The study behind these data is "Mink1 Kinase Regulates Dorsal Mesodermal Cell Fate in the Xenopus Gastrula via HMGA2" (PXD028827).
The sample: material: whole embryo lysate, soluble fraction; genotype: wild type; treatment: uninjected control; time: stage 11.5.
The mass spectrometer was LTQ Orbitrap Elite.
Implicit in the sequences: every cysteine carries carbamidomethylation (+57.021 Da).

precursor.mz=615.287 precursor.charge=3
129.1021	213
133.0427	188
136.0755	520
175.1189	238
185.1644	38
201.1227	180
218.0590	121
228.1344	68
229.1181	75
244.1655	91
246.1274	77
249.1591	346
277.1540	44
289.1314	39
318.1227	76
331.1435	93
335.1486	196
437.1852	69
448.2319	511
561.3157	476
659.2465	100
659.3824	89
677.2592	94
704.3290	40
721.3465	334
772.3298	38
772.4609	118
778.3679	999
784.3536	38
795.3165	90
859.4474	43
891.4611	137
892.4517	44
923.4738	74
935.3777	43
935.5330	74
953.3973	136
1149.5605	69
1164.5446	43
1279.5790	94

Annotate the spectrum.
133.0427 = imm. C(cam) | 136.0755 = imm. Y | 175.1189 = y1+ | 218.0590 = int GC | 249.1591 = a2+ | 277.1540 = b2+ | 289.1314 = int CK | 318.1227 = y2-NH3+ | 331.1435 = int LGC | 335.1486 = y2+ | 437.1852 = b3+ | 448.2319 = y3+ | 561.3157 = y4+ | 704.3290 = y12++ | 721.3465 = y5+ | 778.3679 = y6+ | 784.3536 = y13++ | 891.4611 = y7+ | 892.4517 = y7+ iso1 | 935.3777 = b8-H2O+ | 953.3973 = b8+ | 1164.5446 = y10+ | 1279.5790 = y11+

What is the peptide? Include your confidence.
LYCKDDGTLGCIICR (confidence 99%)